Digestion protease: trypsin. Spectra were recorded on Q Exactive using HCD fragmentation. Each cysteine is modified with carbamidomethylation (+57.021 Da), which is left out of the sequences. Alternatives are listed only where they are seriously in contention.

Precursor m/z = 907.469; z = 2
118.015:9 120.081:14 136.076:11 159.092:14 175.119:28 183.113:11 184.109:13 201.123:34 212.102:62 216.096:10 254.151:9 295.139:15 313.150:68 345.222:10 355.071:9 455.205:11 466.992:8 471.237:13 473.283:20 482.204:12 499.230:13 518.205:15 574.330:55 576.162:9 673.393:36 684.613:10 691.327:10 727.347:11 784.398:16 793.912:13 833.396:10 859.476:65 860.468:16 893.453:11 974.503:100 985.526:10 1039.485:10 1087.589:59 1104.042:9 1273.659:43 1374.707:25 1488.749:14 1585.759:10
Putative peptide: EVPNTWLDWVTGAAVR
Match confidence: 99%
Elemental formula: C83H124N22O24
Calculated monoisotopic mass: 1812.9159 Da
Matched intensity: 75%
Residues the ladder does not order: E1-P3, G12-A13, A14-V15
Fragment matches: y9 974.503, internal PNT 313.150, y8 859.476, internal PN 212.102, y10 1087.589, y6 574.330, y11 1273.659, y7 673.393, a2 201.123, y1 175.119, y12 1374.707, y5 473.283, y14-H2O++ 784.398, internal PNT-H2O 295.139, y13 1488.749, imm W 159.092, internal PNTW 499.230, internal PN-CO 184.109, b6 727.347, y3 345.222, internal NT 216.096